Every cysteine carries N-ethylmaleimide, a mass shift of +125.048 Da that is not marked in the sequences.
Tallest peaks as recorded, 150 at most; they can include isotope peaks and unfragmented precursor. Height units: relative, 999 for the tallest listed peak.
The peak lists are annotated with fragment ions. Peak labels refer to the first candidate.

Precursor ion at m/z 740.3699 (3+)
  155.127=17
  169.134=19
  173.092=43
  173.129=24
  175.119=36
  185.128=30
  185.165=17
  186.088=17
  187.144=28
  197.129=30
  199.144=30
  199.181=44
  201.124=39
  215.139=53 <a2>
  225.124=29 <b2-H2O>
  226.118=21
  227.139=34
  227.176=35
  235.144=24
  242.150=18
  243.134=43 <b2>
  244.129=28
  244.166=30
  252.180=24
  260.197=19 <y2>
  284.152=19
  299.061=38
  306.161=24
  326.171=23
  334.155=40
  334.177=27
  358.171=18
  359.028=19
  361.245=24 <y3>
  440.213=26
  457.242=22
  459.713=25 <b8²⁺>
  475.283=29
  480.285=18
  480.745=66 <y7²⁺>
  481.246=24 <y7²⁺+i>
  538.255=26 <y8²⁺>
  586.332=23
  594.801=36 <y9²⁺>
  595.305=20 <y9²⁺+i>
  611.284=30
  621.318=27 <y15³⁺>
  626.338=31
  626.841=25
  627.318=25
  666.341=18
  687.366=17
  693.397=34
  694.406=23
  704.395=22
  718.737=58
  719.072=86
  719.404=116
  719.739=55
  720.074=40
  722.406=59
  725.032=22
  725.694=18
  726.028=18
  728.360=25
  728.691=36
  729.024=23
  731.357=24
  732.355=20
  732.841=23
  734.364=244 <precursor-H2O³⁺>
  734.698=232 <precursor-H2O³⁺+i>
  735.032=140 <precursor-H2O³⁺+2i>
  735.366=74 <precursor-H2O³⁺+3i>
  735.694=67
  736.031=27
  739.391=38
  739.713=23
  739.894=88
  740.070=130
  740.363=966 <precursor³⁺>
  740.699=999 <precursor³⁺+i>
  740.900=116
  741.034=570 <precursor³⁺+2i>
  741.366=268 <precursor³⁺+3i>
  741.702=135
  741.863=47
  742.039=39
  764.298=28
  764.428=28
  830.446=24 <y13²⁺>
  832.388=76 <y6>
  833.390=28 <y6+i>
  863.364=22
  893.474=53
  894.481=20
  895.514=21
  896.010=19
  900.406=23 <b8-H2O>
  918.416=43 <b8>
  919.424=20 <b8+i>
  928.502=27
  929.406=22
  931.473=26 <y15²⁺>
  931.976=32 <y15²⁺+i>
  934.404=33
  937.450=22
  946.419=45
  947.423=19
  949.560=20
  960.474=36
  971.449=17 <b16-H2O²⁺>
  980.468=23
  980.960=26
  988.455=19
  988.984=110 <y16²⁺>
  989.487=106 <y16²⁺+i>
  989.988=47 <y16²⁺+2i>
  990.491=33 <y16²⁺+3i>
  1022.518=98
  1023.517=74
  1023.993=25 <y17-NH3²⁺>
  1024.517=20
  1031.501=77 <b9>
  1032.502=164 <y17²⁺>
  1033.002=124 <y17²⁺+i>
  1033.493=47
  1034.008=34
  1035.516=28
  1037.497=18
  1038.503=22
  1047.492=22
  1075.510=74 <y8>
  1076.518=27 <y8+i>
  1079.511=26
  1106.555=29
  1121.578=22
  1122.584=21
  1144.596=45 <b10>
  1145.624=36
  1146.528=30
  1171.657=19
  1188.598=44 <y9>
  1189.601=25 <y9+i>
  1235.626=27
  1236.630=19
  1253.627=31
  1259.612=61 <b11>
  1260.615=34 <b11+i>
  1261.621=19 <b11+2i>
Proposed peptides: {"[Acetyl]-ISDSDRTTILDKCNETIK": "likely"}
Measured neutral mass: 2218.088 Da

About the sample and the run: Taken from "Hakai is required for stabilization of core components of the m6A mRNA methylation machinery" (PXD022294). The sample was taken from Drosophila melanogaster. Conditions of this sample: strain: S2R+; material: cells; silac mix: Hakai knockdown (heavy) vs lacZ control knockdown (light), forward. Protease for the digest: trypsin. Peptides were fragmented with HCD and the spectra were recorded on Q Exactive Plus.